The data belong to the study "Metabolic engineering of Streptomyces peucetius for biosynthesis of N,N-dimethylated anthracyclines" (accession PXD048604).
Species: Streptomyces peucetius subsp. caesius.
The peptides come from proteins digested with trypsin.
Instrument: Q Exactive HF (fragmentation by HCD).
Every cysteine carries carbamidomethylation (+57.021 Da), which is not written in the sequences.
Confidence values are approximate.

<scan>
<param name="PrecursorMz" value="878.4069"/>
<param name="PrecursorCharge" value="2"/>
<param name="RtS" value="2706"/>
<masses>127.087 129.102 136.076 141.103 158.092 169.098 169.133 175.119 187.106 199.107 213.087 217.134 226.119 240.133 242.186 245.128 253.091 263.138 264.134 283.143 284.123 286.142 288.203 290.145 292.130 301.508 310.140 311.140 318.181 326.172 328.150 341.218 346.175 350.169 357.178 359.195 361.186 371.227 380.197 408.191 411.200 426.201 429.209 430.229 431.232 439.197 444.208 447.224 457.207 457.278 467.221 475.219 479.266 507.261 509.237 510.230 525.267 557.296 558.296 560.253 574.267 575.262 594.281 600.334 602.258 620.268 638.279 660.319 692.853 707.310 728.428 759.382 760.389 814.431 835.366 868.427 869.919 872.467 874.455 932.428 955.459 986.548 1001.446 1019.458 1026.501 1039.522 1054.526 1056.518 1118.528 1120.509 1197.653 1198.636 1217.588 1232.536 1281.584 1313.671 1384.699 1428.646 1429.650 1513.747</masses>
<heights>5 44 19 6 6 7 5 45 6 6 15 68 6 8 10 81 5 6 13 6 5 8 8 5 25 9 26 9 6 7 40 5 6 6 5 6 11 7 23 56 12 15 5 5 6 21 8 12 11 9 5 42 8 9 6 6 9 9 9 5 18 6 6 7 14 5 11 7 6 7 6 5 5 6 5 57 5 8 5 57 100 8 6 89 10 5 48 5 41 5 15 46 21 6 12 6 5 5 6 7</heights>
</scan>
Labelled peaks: y1 +R at 175.119; y2 +D at 290.145; y3 +A at 361.186; y6 +QAM[Oxidation] at 707.310; y7 +Q at 835.366; y8 +P at 932.428; y9 +S at 1019.458; y9++ at 510.230; y10 +V at 1118.528; y11 +Y at 1281.584; y12 +F at 1428.646; b3 +[Acetyl]-STP at 328.150; b4 +F at 475.219; b5 +Y at 638.279; y1-NH3 at 158.092; y8-CH4SO at 868.427; y9-CH4SO at 955.459; y9-H2O at 1001.446; y10-CH4SO at 1054.526; y11-CH4SO at 1217.588; b2-H2O at 213.087; b3-H2O at 310.140; b4-H2O at 457.207; b5-H2O at 620.268; a4 at 447.224; internal TPF at 346.175; internal YVS at 350.169; internal PFY at 408.191; internal PFYV at 507.261; internal TPFY at 509.237; imm. Y at 136.076; y12 iso1 at 1429.650
Shortlist:
#1 [Acetyl]-STPFYVSPQQAM[Oxidation]ADR	0.99
Mods: acetylation on the N-terminus and oxidation on M12
Theoretical neutral mass: 1754.7934 Da
Error: +3.3 ppm
Intensity explained: 51%
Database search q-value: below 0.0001
Precursor neutral mass: 1754.799 Da
Further peaks fit a co-eluting peptide: LKEADPDIIVANNWR (2+), giving b2 at 242.186; b3 at 371.227; b5 at 557.296; y5 at 660.319; y7 at 872.467